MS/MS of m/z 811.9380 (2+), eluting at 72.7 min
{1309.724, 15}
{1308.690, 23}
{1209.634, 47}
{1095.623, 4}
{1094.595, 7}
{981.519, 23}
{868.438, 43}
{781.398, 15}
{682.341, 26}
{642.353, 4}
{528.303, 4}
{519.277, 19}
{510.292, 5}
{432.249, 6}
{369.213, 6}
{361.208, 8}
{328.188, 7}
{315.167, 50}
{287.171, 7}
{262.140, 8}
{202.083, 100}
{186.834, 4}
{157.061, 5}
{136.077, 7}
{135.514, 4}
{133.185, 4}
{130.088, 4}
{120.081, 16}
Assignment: SNLVDLLSVYSAVDK (99%)
Molecular formula: C72H119N17O25
Precursor mass error: +3.2 ppm
Bonds covered: 12 of 14
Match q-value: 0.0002
Protein match: homocitrate synthase (BJF96_g1292, A0A2J8E7U1)
Location: 194-208
Measured neutral mass: 1621.861 Da
Fragment assignments:
y1-NH3: 130.09
imm. Y: 136.08
b2: 202.08
y2: 262.14
a3: 287.17
b3: 315.17
LVD internal: 328.19
y3: 361.21
y4: 432.25
y5: 519.28
b6: 642.35
y6: 682.34
y7: 781.40
y8: 868.44
y9: 981.52
y10: 1094.60
y11: 1209.63
y12: 1308.69

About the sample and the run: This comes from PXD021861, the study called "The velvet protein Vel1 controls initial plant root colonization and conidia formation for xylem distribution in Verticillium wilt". The sample was sourced from Verticillium dahliae JR2. Recorded for this sample: strain: JR2; material: vegetative mycelium; medium: potato dextrose medium; time: 72 h growth; extract: GFP-Trap affinity pull-down eluate. Digestion enzyme: trypsin. The instrument was Q Exactive HF, and the fragmentation method was HCD.